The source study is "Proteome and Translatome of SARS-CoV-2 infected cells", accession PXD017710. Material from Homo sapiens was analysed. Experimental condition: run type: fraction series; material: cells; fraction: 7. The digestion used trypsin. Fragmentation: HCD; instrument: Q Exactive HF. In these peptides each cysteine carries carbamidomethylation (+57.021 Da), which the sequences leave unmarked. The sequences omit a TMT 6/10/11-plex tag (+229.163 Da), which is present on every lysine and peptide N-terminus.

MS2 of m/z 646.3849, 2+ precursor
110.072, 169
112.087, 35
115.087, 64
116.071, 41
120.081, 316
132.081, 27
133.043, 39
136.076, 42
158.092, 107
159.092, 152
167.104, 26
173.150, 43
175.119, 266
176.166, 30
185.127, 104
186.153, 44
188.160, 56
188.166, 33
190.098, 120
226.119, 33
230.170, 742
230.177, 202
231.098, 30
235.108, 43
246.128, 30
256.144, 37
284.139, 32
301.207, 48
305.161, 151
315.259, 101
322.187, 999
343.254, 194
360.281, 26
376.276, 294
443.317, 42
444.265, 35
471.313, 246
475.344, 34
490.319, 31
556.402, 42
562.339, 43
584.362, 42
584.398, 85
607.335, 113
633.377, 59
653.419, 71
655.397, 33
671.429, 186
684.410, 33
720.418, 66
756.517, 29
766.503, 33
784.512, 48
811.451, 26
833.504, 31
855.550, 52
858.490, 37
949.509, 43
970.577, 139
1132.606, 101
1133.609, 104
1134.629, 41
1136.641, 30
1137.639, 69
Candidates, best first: {"LQLSLADFR": "very strong, 99%"}
Mods: only the fixed ones
Molecular formula: C56[13C]4H99N14[15N]O16
Share of listed intensity explained: 61%
Protein: Pescadillo homolog (PES1, O00541)
Location: 27-35
Measured neutral mass: 1290.755 Da
Stretches of unproven order: none
Peaks accounted for:
immonium R-NH3	112.087
immonium F	120.081
y1-NH3	158.092
y1	175.119
internal LA	185.127
cleaved tag	230.170
y2-NH3	305.161
a1	315.259
y2	322.187
b1	343.254
a2	443.317
b2	471.313
a3	556.402
b3	584.398
b4-H2O	653.419
b4	671.429
a5	756.517
b5-H2O	766.503
b5	784.512
b6	855.550
y8	949.509
b7	970.577